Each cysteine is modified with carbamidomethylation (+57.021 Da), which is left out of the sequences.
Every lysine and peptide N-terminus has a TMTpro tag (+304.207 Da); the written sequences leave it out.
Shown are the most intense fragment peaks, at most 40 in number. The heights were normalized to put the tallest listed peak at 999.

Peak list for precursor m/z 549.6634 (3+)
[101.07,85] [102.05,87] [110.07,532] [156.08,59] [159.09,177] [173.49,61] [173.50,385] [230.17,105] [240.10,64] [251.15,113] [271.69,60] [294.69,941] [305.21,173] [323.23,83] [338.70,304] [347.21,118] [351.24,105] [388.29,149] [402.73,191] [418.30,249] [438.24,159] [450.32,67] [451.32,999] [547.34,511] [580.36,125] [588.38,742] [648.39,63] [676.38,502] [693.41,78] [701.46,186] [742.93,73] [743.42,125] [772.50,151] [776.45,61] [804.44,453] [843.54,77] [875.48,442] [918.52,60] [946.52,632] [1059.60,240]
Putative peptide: LEEQAALHK
Confidence: 99%
Theoretical neutral mass: 1645.9649 Da | Mass error: +2.1 ppm | Matched intensity: 76% | Bond coverage: 8 of 8 | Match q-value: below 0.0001 | From protein: Plectin (Plec, Q9QXS1) | Taxon: Mus musculus | Measured neutral mass: 1645.968 Da | Stretches of unproven order: none
Annotation: Imm-Q (101.07), Imm-E (102.05), Imm-H (110.07), internal LH (251.15), y2^2+ (294.69), cleaved tag (305.21), y3^2+ (351.24), b1 (418.30), y1 (451.32), b2 (547.34), y2 (588.38), a3 (648.39), b3 (676.38), y3 (701.46), y4 (772.50), a4 (776.45), b4 (804.44), y5 (843.54), b5 (875.48), a6 (918.52), b6 (946.52), b7 (1059.60)

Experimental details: Species: Mus musculus. Proteins were proteolysed with trypsin. The measurements used Orbitrap Fusion as the mass spectrometer and HCD for fragmentation.